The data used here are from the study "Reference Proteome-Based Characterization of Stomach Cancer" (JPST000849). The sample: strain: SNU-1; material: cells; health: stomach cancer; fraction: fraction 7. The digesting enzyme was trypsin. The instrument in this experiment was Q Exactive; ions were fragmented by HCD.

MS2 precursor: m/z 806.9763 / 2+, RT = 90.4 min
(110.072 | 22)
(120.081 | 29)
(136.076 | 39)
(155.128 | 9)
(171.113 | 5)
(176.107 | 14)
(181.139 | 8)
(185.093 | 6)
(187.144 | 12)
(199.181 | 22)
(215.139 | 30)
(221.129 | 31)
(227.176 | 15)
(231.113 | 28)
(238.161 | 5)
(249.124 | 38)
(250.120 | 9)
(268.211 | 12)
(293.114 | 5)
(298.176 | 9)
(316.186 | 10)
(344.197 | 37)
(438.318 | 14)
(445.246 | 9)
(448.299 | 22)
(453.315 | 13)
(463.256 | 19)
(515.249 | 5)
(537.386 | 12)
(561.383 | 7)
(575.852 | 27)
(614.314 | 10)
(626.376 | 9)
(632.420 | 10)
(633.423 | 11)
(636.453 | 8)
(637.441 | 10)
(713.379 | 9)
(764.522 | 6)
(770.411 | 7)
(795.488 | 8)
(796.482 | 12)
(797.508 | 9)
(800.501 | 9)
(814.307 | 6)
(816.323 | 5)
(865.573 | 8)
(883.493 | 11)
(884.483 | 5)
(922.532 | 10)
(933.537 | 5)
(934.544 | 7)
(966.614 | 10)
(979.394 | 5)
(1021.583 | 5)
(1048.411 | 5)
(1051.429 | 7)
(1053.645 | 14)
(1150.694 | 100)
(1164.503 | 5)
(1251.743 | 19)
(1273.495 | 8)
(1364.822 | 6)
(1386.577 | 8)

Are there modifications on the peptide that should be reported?
Yes, namely a heavy SILAC label on K15.

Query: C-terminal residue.
Lysine, written K.

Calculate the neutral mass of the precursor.
1611.938 Da, where the mass equals 2 times (m/z − 1.00728).

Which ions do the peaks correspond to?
[(155.128, "y1 +K[+8.0142]"), (268.211, "y2 +L"), (438.318, "y4 +GI"), (537.386, "y5 +V"), (636.453, "y6 +V"), (764.522, "y7 +Q"), (966.614, "y9 +TT"), (1053.645, "y10 +S"), (1150.694, "y11 +P"), (575.852, "y11^2"), (1251.743, "y12 +T"), (626.376, "y12^2"), (1364.822, "y13 +I"), (249.124, "b2 +FT"), (463.256, "b4 +IT"), (231.113, "b2-H2O"), (344.197, "b3-H2O"), (445.246, "b4-H2O"), (221.129, "a2"), (171.113, "int(GI)"), (185.093, "int(PS)"), (187.144, "int(TI-CO)"), (199.181, "int(IL-CO)"), (215.139, "int(TI)"), (227.176, "int(IL)"), (298.176, "int(TIT-H2O)"), (316.186, "int(TIT)"), (515.249, "int(PSTTQ)"), (614.314, "int(PSTTQV)"), (120.081, "immonium F")]

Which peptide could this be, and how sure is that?
FTITPSTTQVVGILK[+8.0142] (99%)